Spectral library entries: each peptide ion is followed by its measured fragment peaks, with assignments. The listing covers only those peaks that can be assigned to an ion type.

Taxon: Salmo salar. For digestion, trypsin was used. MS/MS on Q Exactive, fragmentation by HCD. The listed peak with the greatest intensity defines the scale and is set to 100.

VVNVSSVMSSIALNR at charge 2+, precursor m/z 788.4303
ion 171.149: 40 a2
ion 175.119: 19 y1
ion 186.124: 36 int(VN-CO)
ion 187.107: 4 int(VS)
ion 199.143: 40 b2
ion 214.119: 35 int(VN)
ion 272.135: 5 y2-NH3
ion 301.149: 5 int(NVS)
ion 313.187: 64 b3
ion 384.262: 6 a4
ion 412.253: 16 b4
ion 568.311: 6 b6-H2O
ion 673.397: 8 y6
ion 760.431: 46 y7
ion 891.468: 69 y8
ion 990.538: 24 y9
ion 1077.570: 50 y10
ion 1164.603: 100 y11
ion 1263.661: 10 y12
ion 1377.703: 24 y13
Match probability: 99%

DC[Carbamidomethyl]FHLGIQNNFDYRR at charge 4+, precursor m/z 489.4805
ion 136.076: 36 imm(Y)
ion 175.119: 100 y1
ion 247.645: 92 y3++
ion 248.069: 13 a2
ion 257.140: 34 int(FH-CO)
ion 276.064: 13 b2
ion 285.135: 75 int(FH)
ion 320.171: 13 int(YR)
ion 435.716: 29 y6++
ion 477.259: 40 y3-NH3
ion 492.738: 78 y7++
ion 494.288: 18 y3
ion 511.595: 35 y12+++
ion 547.762: 31 y8-H2O++
ion 548.252: 97 y8-NH3++
ion 556.767: 49 y8++
ion 560.197: 14 b4
ion 592.282: 28 y4-NH3
ion 633.308: 37 y10-NH3++
ion 641.818: 67 y10++
ion 642.318: 79 y10++ iso1
ion 698.360: 67 y11++
ion 730.305: 33 b6
ion 739.349: 17 y5-NH3
Match probability: 99%

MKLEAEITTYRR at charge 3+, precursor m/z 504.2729
ion 112.088: 8 imm(R-NH3)
ion 136.075: 28 imm(Y)
ion 175.119: 52 y1
ion 405.235: 24 y6++
ion 569.797: 42 y9++
ion 617.821: 8 y10-NH3++
ion 626.339: 100 y10++
ion 679.351: 13 y5-NH3
ion 690.386: 12 y11++
ion 696.379: 9 y5
Match probability: 99%

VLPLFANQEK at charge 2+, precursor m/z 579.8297
ion 84.046: 8 imm(E-H2O)
ion 84.082: 31 imm(K-NH3)
ion 86.098: 75 imm(L/I)
ion 101.072: 3 imm(Q)
ion 102.056: 4 imm(E)
ion 120.081: 25 imm(F)
ion 129.103: 35 y1-H2O
ion 130.086: 7 y1-NH3
ion 147.113: 7 y1
ion 183.149: 100 int(LP-CO)
ion 185.165: 66 a2
ion 211.144: 45 int(LP)
ion 213.159: 13 b2
ion 219.114: 3 int(FA)
ion 243.109: 7 int(NQ)
ion 258.145: 4 y2-H2O
ion 261.159: 3 int(LF)
ion 276.154: 3 y2
ion 333.156: 3 int(FAN)
ion 358.211: 9 int(PLF)
ion 387.187: 4 y3-NH3
ion 429.250: 3 int(PLFA)
ion 461.214: 3 int(FANQ)
ion 473.754: 31 y8++
ion 501.230: 4 y4-NH3
ion 518.257: 16 y4
ion 589.293: 29 y5
ion 719.332: 3 y6-NH3
ion 736.362: 77 y6
ion 849.446: 24 y7
ion 929.470: 7 y8-NH3
ion 946.497: 24 y8
Match probability: 99%

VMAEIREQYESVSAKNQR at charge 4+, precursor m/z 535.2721
ion 175.119: 6 y1
ion 201.087: 6 int(AE)
ion 203.121: 52 a2
ion 231.117: 5 b2
ion 273.160: 6 y4++
ion 352.195: 18 y6++
ion 400.192: 5 y3-NH3
ion 417.221: 17 y3
ion 545.314: 24 y4
ion 616.355: 38 y5
ion 636.653: 6 y16+++
ion 636.988: 12 y16+++ iso1
ion 680.338: 6 y17+++
ion 685.369: 5 y6-H2O
ion 686.361: 6 y6-NH3
ion 703.382: 100 y6
ion 802.453: 16 y7
ion 854.438: 12 y14++
ion 889.487: 30 y8
ion 954.483: 13 y16++
Match probability: 99%